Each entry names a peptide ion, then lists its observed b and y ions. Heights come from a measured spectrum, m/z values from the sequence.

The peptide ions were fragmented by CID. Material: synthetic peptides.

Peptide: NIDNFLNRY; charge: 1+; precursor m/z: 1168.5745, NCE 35
[
	338.18 1 = y2
	343.16 1 = b3
	452.23 1 = y3
	457.20 1 = b4
	565.31 1 = y4
	604.27 3 = b5
	712.38 3 = y5
	717.36 1 = b6
	826.42 100 = y6
	831.40 1 = b7
	941.45 3 = y7
	987.50 8 = b8
	1054.53 1 = y8
]

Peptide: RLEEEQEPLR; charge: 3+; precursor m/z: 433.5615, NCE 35
[
	175.12 14 = y1
	193.13 15 = y3++
	200.12 1 = b3++
	264.64 1 = b4++
	270.19 9 = b2
	288.20 7 = y2
	321.68 24 = y5++
	329.16 24 = b5++
	385.26 100 = y3
	386.20 22 = y6++
	393.19 72 = b6++
	399.24 27 = b3
	457.71 79 = b7++
	506.24 5 = b8++
	514.30 68 = y4
	515.25 19 = y8++
	528.28 38 = b4
	562.78 6 = b9++
	642.36 15 = y5
	657.32 38 = b5
	771.40 1 = y6
	785.38 10 = b6
	900.44 1 = y7
	914.42 5 = b7
	1011.47 1 = b8
	1029.48 1 = y8
]

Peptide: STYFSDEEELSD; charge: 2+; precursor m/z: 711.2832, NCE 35
[
	221.08 21 = y2
	334.16 31 = y3
	352.15 13 = b3
	463.20 30 = y4
	499.22 33 = b4
	586.25 26 = b5
	592.25 39 = y5
	701.28 29 = b6
	721.29 14 = y6
	830.32 31 = b7
	836.32 32 = y7
	923.35 54 = y8
	959.36 43 = b8
	1070.42 36 = y9
	1088.41 45 = b9
	1201.49 100 = b10
	1233.48 2 = y10
	1288.52 9 = b11
	1334.53 1 = y11
]

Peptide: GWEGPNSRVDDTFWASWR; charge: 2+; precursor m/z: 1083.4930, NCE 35
[
	361.20 1 = y2
	373.15 1 = b3
	430.17 1 = b4
	448.23 2 = y3
	492.24 1 = b9++
	519.27 4 = y4
	527.22 1 = b5
	592.26 1 = y9++
	607.27 1 = b11++
	641.27 1 = b6
	705.35 4 = y5
	719.85 1 = y11++
	728.30 1 = b7
	731.32 1 = b13++
	763.36 2 = y12++
	820.38 1 = y13++
	824.36 2 = b14++
	852.42 5 = y6
	859.88 1 = b15++
	868.91 2 = y14++
	884.40 3 = b8
	897.42 100 = y15++
	903.40 1 = b16++
	953.46 95 = y7
	961.94 4 = y16++
	983.47 2 = b9
	996.44 1 = b17++
	1068.49 43 = y8
	1098.50 34 = b10
	1183.52 7 = y9
	1213.52 79 = b11
	1282.59 7 = y10
	1314.57 1 = b12
	1438.69 1 = y11
	1461.64 3 = b13
	1525.72 1 = y12
	1639.76 1 = y13
	1647.72 4 = b14
	1718.76 3 = b15
	1736.81 1 = y14
	1793.84 1 = y15
	1805.79 2 = b16
	1991.87 3 = b17
]

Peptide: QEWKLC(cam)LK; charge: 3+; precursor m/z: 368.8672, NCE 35
[
	147.11 3 = y1
	210.62 1 = y3++
	258.11 7 = b2
	260.20 6 = y2
	267.16 17 = y4++
	331.21 86 = y5++
	343.19 2 = b5++
	420.23 16 = y3
	424.25 100 = y6++
	444.19 2 = b3
	479.74 14 = b7++
	488.77 7 = y7++
	533.31 9 = y4
	572.28 1 = b4
	661.41 1 = y5
	685.37 1 = b5
]

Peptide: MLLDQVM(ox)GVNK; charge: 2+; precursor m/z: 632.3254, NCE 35
[
	245.13 36 = b2
	261.16 32 = y2
	282.64 1 = y5++
	332.18 1 = y6++
	358.22 26 = b3
	360.22 5 = y3
	396.21 3 = y7++
	417.25 45 = y4
	453.72 1 = y8++
	473.24 24 = b4
	510.26 77 = y9++
	564.28 52 = y5
	566.81 16 = y10++
	601.30 20 = b5
	663.35 31 = y6
	700.37 27 = b6
	791.41 38 = y7
	847.41 27 = b7
	904.43 4 = b8
	906.43 100 = y8
	1003.50 54 = b9
	1019.52 93 = y9
	1117.54 14 = b10
	1132.60 6 = y10
]

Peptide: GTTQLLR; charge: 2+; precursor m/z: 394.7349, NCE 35
[
	159.08 14 = b2
	175.12 30 = y1
	260.12 2 = b3
	265.18 1 = y4++
	288.20 48 = y2
	315.70 100 = y5++
	366.22 4 = y6++
	388.18 6 = b4
	401.29 33 = y3
	501.27 31 = b5
	529.35 29 = y4
	614.35 33 = b6
	630.39 62 = y5
]

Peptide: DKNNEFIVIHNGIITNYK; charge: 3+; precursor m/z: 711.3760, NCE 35
[
	244.13 4 = b2
	263.14 1 = y4++
	301.13 1 = b5++
	310.18 4 = y2
	358.17 9 = b3
	376.22 2 = y6++
	424.22 6 = y3
	431.21 2 = b7++
	472.22 7 = b4
	480.74 5 = b8++
	525.27 14 = y4
	530.28 39 = y9++
	537.28 3 = b9++
	586.82 12 = y10++
	601.26 17 = b5
	605.81 21 = b10++
	636.36 22 = y11++
	638.35 27 = y5
	692.90 27 = y12++
	747.89 11 = b13++
	748.33 13 = b6
	751.43 7 = y6
	766.44 30 = y13++
	804.43 13 = b14++
	808.46 34 = y7
	830.96 12 = y14++
	861.41 13 = b7
	911.98 6 = b16++
	922.50 42 = y8
	945.00 100 = y16++
	960.48 20 = b8
	993.51 23 = b17++
	1059.56 24 = y9
	1073.56 14 = b9
	1172.64 5 = y10
	1210.62 1 = b10
	1271.71 5 = y11
	1384.79 2 = y12
	1531.86 1 = y13
	1607.85 1 = b14
]